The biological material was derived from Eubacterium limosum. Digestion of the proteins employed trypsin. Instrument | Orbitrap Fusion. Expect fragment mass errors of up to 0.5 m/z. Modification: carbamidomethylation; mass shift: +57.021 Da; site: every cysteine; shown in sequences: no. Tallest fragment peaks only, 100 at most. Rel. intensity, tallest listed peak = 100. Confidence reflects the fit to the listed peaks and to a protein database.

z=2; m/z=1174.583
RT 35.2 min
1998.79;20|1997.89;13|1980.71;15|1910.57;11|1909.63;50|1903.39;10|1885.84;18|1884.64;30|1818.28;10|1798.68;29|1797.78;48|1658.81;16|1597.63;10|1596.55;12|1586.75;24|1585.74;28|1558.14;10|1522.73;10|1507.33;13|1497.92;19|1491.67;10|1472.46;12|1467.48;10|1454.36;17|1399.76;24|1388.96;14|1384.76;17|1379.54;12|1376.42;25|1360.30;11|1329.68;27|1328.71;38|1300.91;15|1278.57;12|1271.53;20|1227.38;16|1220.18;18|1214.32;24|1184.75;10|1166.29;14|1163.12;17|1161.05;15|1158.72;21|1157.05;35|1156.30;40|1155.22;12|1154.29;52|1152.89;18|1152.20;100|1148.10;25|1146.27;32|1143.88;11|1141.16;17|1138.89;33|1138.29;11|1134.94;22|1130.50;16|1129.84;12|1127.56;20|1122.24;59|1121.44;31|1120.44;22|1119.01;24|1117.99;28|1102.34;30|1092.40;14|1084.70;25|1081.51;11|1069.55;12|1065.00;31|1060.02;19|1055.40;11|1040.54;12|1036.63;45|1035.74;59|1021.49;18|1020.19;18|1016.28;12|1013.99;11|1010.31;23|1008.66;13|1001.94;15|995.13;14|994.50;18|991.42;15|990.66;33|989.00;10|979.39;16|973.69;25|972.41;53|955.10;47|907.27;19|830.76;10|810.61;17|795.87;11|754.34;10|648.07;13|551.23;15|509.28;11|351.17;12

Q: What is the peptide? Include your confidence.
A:
  NHVLSPDGEAPGEEIILMVDGR [very strong, 99%]

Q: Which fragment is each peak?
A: 1797.78 is y17; 1328.71 is y12; 990.66 is y19-H2O^2; 1798.68 is y17 13C; 1585.74 is y15; 1329.68 is y12 13C; 1586.75 is y15 13C; 1399.76 is y13; 1020.19 is b10; 1658.81 is b16; 551.23 is b5; 648.07 is b6; 1997.89 is y19; 351.17 is b3

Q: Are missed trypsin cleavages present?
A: Zero.